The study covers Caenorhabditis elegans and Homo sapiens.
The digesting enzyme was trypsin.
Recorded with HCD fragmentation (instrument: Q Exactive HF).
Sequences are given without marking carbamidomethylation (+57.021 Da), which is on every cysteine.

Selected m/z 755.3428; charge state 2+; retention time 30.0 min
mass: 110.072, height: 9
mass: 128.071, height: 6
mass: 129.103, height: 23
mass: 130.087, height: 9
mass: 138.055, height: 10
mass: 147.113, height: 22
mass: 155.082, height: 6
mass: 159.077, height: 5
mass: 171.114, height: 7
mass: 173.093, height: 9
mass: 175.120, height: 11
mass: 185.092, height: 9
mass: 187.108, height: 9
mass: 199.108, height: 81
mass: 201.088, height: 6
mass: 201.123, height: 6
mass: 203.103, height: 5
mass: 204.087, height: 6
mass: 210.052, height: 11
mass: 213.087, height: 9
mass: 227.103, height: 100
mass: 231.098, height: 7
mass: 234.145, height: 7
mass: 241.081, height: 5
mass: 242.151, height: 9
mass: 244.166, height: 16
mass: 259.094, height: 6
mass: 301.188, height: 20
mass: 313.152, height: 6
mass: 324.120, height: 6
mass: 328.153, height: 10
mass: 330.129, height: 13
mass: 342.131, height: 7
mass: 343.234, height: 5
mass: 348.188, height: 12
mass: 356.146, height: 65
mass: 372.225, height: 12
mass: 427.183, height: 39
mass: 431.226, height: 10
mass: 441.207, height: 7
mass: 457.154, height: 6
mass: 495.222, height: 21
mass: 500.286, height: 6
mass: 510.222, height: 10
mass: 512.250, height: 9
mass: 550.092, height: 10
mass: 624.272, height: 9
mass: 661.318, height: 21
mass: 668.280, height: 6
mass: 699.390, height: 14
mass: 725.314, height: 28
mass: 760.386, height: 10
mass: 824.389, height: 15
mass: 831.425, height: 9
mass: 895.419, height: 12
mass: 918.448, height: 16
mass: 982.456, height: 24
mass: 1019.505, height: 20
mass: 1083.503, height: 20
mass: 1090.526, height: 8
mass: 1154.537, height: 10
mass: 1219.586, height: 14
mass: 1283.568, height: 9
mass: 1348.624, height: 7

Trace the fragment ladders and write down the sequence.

The precursor sits at m/z 755.3428 with charge 2+, so the neutral mass is 1508.671 Da.

Reading the y ions from the C-terminus, with water plus a proton (19.018) as the start:
y1 147.113: +128.095 = K
y2 234.145: +87.032 = S
y3 348.188: +114.043 = N
y4 495.222: +147.034 = M(+15.99)
y5 624.272: +129.050 = E
y6 725.314: +101.042 = T
y7 824.389: +99.075 = V
y8 895.419: +71.030 = A
y9 982.456: +87.037 = S
y10 1083.503: +101.047 = T
y11 1154.537: +71.034 = A
y12 1283.568: +129.031 = E
Subtract the last y ion from the whole peptide (MH+): 226.11 = perhaps E + P (order unknown)

b ladder as read from the N-terminus, with a proton (1.007) as the base:
b2 227.103: +226.096 = perhaps E + P (order unknown)
b3 356.146: +129.043 = E
b4 427.183: +71.037 = A

Sequence with mass gaps: <gap 226.096>EATSAVTEM(ox)NSK.

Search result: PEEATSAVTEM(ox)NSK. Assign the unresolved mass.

PE weighs 226.095, for the gap of 226.096.
The whole peptide comes to 1508.666 Da, against 1508.671 measured.

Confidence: 99%
Labelled peaks:
  129.10 y1-H2O
  130.09 y1-NH3
  147.11 y1
  155.08 internal AT-H2O
  159.08 internal SA
  171.11 internal AV
  173.09 internal AT
  199.11 a2
  201.09 internal EA
  201.12 internal VT
  203.10 internal TE-CO
  213.09 internal TE-H2O
  227.10 b2
  231.10 internal TE
  234.15 y2
  241.08 internal EE-H2O
  259.09 internal EE
  328.15 a3
  330.13 internal EEA
  348.19 y3
  356.15 b3
  427.18 b4
  431.23 y4-CH4SO
  495.22 y4
  510.22 b5-H2O
  624.27 y5
  661.32 y6-CH4SO
  725.31 y6
  760.39 y7-CH4SO
  824.39 y7
  831.43 y8-CH4SO
  895.42 y8
  918.45 y9-CH4SO
  982.46 y9
  1019.51 y10-CH4SO
  1083.50 y10
  1154.54 y11
  1219.59 y12-CH4SO
  1283.57 y12
  1348.62 y13-CH4SO